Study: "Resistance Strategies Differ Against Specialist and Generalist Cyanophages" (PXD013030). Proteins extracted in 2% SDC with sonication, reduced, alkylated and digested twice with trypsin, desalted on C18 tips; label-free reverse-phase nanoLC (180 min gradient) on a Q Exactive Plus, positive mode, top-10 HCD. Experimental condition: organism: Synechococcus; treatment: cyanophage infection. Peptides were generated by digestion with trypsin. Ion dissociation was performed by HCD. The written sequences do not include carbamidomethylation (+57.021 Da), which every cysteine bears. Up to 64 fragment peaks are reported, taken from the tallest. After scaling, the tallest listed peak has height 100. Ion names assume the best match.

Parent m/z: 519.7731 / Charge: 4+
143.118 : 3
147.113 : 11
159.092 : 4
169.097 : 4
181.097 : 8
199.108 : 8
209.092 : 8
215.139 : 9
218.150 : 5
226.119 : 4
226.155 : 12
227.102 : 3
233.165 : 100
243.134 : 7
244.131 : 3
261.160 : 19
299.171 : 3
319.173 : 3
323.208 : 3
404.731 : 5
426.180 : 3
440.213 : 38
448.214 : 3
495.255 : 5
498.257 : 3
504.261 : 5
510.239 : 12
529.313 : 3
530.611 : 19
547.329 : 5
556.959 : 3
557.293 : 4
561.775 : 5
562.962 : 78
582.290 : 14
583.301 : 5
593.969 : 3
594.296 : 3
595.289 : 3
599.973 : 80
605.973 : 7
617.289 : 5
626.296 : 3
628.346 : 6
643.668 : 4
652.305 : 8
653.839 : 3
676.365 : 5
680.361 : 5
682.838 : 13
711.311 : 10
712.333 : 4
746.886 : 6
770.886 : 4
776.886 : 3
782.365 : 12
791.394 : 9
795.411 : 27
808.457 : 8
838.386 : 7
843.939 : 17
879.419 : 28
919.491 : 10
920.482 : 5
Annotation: 147.113 (y1) | 218.150 (y2) | 495.255 (y5) | 582.290 (y6) | 782.365 (y8) | 879.419 (y9) | 440.213 (y9++) | 504.261 (y10++) | 561.775 (y11++) | 626.296 (y12++) | 682.838 (y13++) | 746.886 (y14++) | 498.257 (y14+++) | 795.411 (y15++) | 530.611 (y15+++) | 843.939 (y16++) | 562.962 (y16+++) | 605.973 (y17+++) | 643.668 (y18+++) | 261.160 (b2) | 617.289 (y12-H2O++) | 808.457 (b7-NH3) | 404.731 (b7-NH3++) | 233.165 (a2) | 169.097 (int PA) | 199.108 (int EP-CO) | 209.092 (int EP-H2O) | 215.139 (int IE-CO) | 226.155 (int PK) | 227.102 (int EP) | 243.134 (int IE) | 244.131 (int DK) | 323.208 (int PPK) | 680.361 (int PPKLED)
Call: FIEPPKLEDKPAESGGYAK
Assignment confidence: secure
Alternatives: none
Error: +2.8 ppm
Cleavages seen: 15 of 18
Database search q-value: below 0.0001
Precursor neutral mass: 2075.063 Da